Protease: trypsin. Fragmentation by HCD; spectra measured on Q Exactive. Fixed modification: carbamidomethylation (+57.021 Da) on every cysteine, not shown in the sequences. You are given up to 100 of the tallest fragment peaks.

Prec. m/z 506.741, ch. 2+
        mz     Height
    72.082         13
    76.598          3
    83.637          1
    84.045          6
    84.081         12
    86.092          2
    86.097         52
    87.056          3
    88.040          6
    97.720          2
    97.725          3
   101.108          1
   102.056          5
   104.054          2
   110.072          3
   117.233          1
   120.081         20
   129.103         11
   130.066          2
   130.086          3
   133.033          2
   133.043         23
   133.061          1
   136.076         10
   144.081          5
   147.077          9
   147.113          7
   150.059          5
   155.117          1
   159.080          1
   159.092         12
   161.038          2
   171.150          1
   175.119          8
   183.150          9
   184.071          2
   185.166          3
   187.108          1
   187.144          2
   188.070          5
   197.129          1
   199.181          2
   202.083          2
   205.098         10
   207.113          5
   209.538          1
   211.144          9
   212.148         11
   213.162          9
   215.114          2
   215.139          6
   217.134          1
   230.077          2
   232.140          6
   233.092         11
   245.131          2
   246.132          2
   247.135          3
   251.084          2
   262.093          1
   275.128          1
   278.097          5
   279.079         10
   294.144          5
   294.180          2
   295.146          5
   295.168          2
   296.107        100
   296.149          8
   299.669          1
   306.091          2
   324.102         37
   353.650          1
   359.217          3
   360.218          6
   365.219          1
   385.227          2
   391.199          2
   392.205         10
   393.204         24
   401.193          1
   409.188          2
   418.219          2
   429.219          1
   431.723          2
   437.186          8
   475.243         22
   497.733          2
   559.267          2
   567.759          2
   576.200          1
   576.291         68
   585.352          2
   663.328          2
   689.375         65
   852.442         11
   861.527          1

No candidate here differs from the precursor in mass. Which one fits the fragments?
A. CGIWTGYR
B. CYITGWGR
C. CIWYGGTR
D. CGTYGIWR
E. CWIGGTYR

(B)
Matched b and y ions per candidate: 2 for A, 9 for B, 2 for C, 2 for D and 2 for E.

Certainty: confident
Peak identities: y1 at 175.119; y2 at 232.140; y3 at 418.219; y4 at 475.243; y5 at 576.291; y6 at 689.375; y7 at 852.442; b2 at 324.102; b3 at 437.186; y2-NH3 at 215.114; y3-NH3 at 401.193; y5-NH3 at 559.267; b2-H2O at 306.091; a1 at 133.043; a2 at 296.107; a3 at 409.188; parent-H2O++ at 497.733; internal IT-CO at 187.144; internal IT-H2O at 197.129; internal IT at 215.139; imm L/I at 86.097; imm Y at 136.076; imm W at 159.092